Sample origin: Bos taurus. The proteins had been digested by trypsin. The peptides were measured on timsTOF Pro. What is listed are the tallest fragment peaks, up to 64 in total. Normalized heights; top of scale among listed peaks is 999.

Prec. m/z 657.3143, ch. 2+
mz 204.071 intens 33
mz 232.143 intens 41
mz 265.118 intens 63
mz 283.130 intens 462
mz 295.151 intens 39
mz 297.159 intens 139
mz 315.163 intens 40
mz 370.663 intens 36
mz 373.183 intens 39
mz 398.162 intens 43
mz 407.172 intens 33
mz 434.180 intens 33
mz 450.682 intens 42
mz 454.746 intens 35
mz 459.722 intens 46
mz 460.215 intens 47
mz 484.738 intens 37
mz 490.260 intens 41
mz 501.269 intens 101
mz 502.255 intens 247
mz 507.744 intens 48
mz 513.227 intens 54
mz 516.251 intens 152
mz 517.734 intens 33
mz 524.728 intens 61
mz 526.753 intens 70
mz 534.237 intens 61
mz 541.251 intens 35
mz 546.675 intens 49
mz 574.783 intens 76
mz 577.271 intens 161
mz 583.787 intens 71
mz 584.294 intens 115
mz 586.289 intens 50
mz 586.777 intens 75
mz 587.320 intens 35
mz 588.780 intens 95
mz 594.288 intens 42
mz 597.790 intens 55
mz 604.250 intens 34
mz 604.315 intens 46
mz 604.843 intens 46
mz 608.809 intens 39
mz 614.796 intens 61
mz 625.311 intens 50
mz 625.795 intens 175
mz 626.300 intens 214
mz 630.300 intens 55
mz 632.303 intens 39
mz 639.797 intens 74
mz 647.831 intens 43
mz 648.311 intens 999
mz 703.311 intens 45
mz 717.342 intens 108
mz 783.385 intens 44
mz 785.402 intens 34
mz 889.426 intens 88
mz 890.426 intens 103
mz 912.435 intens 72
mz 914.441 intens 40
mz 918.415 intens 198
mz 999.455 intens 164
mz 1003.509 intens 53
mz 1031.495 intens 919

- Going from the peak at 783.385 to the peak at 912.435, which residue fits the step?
  The gap is 129.050, which matches glutamate (E), residue mass 129.043.

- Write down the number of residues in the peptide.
  Number of residues: 13.

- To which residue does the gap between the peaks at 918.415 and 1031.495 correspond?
  That is a gap of 113.080, so it matches leucine or isoleucine (L/I) (residue mass 113.084).

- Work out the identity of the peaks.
  y2-H2O (265.118); y2 (283.130); b4-H2O (297.159); b4 (315.163); b11-NH3++ (507.744); b6-H2O (513.227); b11++ (516.251); y10-H2O++ (526.753); y11-H2O++ (577.271); y11++ (586.289); b12-H2O++ (588.780); b12++ (597.790); precursor-H2O++ (648.311); y7 (783.385); y8 (912.435); b10 (918.415); y9 (999.455); a11 (1003.509); b11 (1031.495)

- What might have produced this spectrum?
  #1 AATASEKSDGIYT	confident

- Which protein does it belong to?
  High affinity immunoglobulin epsilon receptor subunit gamma (FCER1G, Q9BDR7), residues 53 to 65.

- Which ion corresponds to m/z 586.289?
  m/z 586.289 is identified as y11++, representing the last 11 residues (TASEKSDGIYT), charge 2+.

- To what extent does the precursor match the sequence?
  Taking 657.3146 as the calculated m/z, the error equals -0.5 ppm.